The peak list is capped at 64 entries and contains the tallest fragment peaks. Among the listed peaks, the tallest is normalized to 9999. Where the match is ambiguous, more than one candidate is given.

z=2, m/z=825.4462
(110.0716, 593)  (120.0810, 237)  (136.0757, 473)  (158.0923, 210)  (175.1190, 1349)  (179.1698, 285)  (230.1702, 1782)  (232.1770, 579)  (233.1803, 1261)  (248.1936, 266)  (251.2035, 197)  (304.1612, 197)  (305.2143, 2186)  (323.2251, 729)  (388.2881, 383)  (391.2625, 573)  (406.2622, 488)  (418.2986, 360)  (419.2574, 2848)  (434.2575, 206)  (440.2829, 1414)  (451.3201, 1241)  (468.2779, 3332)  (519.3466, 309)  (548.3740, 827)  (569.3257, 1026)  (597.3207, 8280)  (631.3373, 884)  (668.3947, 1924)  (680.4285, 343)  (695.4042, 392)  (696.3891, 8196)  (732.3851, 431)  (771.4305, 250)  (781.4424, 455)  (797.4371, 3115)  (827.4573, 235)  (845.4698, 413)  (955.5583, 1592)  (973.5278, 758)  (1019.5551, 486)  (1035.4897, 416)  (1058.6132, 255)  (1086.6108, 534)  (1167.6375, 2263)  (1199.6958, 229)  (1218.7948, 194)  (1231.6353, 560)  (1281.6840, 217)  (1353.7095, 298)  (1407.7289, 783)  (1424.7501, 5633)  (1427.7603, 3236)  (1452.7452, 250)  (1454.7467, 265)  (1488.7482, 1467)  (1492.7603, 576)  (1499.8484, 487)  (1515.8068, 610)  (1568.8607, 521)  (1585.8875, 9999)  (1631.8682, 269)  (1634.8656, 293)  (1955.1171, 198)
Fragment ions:
175.1190,y1
304.1612,y2
1019.5551,y8
1231.6353,y10
419.2574,b1
631.3373,b3
732.3851,b4
845.4698,b5
973.5278,b6
1086.6108,b7
1199.6958,b8
158.0923,y1-NH3
955.5583,y8-CH4SO
1167.6375,y10-CH4SO
827.4573,b5-H2O
391.2625,a1
1058.6132,a7
305.2143,intact tag
Leading candidate: [TMTpro]-NPDTLQILM[Oxidation]ER
Posterior probability: 0.90
Modifications: a TMTpro tag on the N-terminus and oxidation on M9
Molecular formula: C64[13C]7H121N17[15N]2O23S
Error: -0.0 ppm
Share of listed intensity explained: 20%
Protein: Procollagen-lysine,2-oxoglutarate 5-dioxygenase 1 (PLOD1, A0A9F2RAH2)
Order taken from the database: P2-D3

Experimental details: Source species: Python bivittatus. The sample: material: heart ventricle tissue; mixed: pooled feeding timepoints (TMT multiplex). Digestion enzyme: trypsin. MS/MS acquired on Q Exactive HF-X. Peaks come from MaxQuant's processed lists, in which most multiply charged fragments are given as 1+.